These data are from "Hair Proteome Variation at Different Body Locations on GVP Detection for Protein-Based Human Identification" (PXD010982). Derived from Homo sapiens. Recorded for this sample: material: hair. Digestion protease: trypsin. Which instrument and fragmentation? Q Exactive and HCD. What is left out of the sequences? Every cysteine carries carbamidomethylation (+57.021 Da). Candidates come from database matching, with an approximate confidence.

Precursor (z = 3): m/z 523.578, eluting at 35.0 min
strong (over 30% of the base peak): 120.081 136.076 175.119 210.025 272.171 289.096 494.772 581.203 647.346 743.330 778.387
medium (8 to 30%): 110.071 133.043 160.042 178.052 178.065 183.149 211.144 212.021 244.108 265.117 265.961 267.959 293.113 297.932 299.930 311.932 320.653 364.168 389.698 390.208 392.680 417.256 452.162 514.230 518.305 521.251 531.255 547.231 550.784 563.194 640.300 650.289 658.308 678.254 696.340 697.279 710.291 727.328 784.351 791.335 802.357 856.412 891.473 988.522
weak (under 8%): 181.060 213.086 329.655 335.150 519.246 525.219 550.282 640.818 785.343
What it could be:
  CQYEPIMETNRK (99%)
Elemental formula: C65H105N19O22S2; Share of listed intensity explained: 35%; Cleavages seen: 8 of 11; Protein match: Keratin, type I cytoskeletal 39 (KRT39, Q6A163); Location: 270-281; Taxon: Homo sapiens; Neutral mass: 1567.712 Da; Residues the ladder does not order: C1-Q2, N10-K12
Fragment assignments:
ion	m/z
y3+	417.256
y4+	518.305
y5+	647.346
y6+	778.387
y6++	389.698
y7+	891.473
y8+	988.522
y10++	640.818
b2+	289.096
b3+	452.162
b4+	581.203
b5+	678.254
b6+	791.335
y9-H2O++	550.282
y11-NH3++	696.340
b4-H2O+	563.194
a1+	133.043
immonium Y	136.076